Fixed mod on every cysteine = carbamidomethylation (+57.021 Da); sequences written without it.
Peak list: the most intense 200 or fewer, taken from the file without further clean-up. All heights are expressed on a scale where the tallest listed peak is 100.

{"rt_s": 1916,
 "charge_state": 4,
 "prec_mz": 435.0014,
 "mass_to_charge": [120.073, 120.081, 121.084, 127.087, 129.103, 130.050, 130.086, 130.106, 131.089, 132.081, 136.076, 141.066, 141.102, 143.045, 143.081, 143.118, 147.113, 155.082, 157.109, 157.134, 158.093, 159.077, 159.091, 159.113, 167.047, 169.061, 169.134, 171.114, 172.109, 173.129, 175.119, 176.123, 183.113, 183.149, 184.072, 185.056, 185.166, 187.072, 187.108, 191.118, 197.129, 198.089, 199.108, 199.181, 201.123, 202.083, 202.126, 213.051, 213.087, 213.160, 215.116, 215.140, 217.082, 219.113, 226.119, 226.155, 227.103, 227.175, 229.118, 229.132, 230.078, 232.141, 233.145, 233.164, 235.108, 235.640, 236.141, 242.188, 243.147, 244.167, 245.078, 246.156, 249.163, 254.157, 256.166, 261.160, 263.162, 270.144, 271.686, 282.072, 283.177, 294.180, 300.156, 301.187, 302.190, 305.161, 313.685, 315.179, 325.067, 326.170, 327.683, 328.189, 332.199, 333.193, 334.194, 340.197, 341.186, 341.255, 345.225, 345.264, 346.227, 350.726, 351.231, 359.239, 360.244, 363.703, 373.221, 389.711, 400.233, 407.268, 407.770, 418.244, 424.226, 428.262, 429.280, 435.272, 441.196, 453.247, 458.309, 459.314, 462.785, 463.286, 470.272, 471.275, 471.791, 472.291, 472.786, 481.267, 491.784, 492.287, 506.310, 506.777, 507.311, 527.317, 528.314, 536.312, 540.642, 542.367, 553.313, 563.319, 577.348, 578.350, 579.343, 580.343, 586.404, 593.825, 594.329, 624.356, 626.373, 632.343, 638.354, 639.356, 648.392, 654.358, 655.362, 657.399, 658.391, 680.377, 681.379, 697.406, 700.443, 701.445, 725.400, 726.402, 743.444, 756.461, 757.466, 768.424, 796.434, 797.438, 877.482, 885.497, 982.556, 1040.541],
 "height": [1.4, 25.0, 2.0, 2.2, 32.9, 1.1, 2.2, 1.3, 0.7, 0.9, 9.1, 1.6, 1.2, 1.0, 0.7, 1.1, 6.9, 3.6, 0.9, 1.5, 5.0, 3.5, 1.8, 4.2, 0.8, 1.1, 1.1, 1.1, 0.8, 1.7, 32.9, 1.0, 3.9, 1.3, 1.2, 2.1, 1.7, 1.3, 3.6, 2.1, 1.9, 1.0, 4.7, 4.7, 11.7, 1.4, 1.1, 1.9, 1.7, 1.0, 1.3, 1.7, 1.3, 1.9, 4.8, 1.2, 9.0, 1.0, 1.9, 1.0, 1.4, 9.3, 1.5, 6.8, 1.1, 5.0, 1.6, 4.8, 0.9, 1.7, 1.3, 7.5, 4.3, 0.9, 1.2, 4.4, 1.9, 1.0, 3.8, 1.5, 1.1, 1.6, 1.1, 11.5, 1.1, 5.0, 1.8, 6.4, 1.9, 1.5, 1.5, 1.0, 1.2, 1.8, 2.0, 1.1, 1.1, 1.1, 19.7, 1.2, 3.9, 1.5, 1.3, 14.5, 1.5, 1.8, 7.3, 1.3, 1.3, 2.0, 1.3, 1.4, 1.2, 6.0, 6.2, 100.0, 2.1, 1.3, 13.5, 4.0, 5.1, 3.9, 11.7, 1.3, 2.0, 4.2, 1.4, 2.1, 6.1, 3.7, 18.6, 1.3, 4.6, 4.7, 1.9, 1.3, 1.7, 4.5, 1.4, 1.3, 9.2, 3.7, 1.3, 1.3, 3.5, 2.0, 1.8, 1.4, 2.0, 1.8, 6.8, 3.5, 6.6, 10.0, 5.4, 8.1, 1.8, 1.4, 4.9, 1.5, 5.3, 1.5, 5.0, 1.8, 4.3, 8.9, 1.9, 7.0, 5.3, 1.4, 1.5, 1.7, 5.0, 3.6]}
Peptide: VEGEIKVPEVDIKGPK (prob. 0.99)
PTMs: none | Elemental formula: C78H133N19O25 | Mass error: +2.6 ppm | Backbone bonds with an ion: 10 of 15 | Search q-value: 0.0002 | Source protein: AHNAK nucleoprotein (Ahnak, E9Q616) | Protein's organism: Mus musculus | Precursor neutral mass: 1735.976 Da
Annotated peaks:
* 147.113 = y1
* 244.167 = y2
* 301.187 = y3
* 429.280 = y4
* 542.367 = y5
* 271.686 = y5^2
* 657.399 = y6
* 756.461 = y7
* 885.497 = y8
* 982.556 = y9
* 491.784 = y9^2
* 328.189 = y9^3
* 229.118 = b2
* 129.103 = y1-H2O
* 130.086 = y1-NH3
* 226.155 = y2-H2O
* 283.177 = y3-H2O
* 638.354 = b6-H2O
* 201.123 = a2
* 130.106 = y1-H2O 13C
* 202.126 = a2 13C
* 302.190 = y3 13C
* 492.287 = y9^2 13C
* 639.356 = b6-H2O 13C
* 757.466 = y7 13C

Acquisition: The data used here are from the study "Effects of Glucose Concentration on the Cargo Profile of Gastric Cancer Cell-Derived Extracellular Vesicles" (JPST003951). Material from Mus musculus was analysed. Sample details: strain: GAN-KP gastric cancer cells; material: extracellular vesicles from conditioned medium. Enzymatic digestion was performed using trypsin. Mass spectrometer: Q Exactive.